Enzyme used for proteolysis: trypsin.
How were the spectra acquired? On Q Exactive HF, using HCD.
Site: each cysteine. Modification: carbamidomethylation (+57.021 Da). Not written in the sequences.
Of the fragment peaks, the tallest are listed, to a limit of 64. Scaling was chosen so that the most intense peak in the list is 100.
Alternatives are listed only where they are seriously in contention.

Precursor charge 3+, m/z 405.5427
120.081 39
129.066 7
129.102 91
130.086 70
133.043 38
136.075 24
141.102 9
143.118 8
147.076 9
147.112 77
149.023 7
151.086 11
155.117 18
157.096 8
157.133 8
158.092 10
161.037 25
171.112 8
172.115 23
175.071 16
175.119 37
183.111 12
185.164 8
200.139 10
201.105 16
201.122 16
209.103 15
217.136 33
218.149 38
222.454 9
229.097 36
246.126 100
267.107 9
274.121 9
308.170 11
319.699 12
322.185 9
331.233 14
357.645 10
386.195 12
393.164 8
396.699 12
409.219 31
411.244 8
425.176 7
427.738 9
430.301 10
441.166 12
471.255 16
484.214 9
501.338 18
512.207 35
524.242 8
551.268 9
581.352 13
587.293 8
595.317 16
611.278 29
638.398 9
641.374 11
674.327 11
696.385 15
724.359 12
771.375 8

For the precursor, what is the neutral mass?
M = (m/z − 1.00728) × 3 = 1213.606 Da.

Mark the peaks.
129.102 = y1-H2O, 130.086 = y1-NH3, 133.043 = a1, 147.112 = y1, 200.139 = y2-H2O, 201.122 = y2-NH3, 218.149 = y2, 246.126 = a2, 274.121 = b2, 308.170 = int. HAV, 319.699 = y6²⁺, 331.233 = y3, 357.645 = b6²⁺, 393.164 = b7²⁺, 425.176 = int. SEHA, 427.738 = y8²⁺, 430.301 = y4, 471.255 = y9²⁺, 501.338 = y5, 638.398 = y6

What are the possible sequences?
CLSSEHAVIAK
Assignment confidence: secure

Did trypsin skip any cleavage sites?
None were missed.

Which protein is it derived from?
Ubiquitin carboxyl-terminal hydrolase 28 (Usp28, Q5I043), residues 739 to 749.